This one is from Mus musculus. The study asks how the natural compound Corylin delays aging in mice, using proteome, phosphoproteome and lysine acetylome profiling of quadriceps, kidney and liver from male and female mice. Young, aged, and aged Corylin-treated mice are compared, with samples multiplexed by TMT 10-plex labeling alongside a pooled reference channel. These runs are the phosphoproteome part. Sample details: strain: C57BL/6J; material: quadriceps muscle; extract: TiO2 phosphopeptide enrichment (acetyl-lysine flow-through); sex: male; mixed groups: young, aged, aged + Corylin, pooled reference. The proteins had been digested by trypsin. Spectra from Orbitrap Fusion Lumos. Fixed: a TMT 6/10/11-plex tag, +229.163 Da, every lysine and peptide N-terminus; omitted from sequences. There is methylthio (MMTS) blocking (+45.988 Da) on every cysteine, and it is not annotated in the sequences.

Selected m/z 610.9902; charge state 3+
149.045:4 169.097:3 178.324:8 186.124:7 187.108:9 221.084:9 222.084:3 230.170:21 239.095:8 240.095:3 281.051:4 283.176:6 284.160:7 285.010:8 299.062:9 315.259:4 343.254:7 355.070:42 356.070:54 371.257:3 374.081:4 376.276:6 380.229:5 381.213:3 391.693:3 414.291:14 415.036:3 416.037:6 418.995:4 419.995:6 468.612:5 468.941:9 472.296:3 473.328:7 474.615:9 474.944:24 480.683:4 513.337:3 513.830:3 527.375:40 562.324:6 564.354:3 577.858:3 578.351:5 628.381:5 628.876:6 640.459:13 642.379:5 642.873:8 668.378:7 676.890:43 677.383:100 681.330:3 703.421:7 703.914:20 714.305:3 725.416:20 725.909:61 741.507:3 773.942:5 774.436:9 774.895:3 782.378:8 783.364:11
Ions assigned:
| m/z | ion |
|---|---|
| 187.108 | y2 |
| 284.160 | y3 |
| 381.213 | y4 |
| 343.254 | b1 |
| 414.291 | b2 |
| 527.375 | b3 |
| 640.459 | b4 |
| 741.507 | b5 |
| 513.337 | b7++ |
| 577.858 | b8++ |
| 642.379 | b9++ |
| 169.097 | y2-H2O |
| 676.890 | b10-H3PO4++ |
| 725.416 | b11-H3PO4++ |
| 773.942 | b12-H3PO4++ |
| 315.259 | a1 |
| 230.170 | tag ion |
Suggested sequence: IAIITQREES(+79.97)PPPA
Assignment confidence: 0.99
Elemental formula: C75[13C]4H133N19[15N]O27P | Theoretical neutral mass: 1829.9491 Da | Precursor error: -0.2 ppm | Explained intensity: 27% | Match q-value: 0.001 | Source protein: Titin (Ttn, A2ASS6) | Position in protein: 10272-10285 | Termini: one end was not made by the enzyme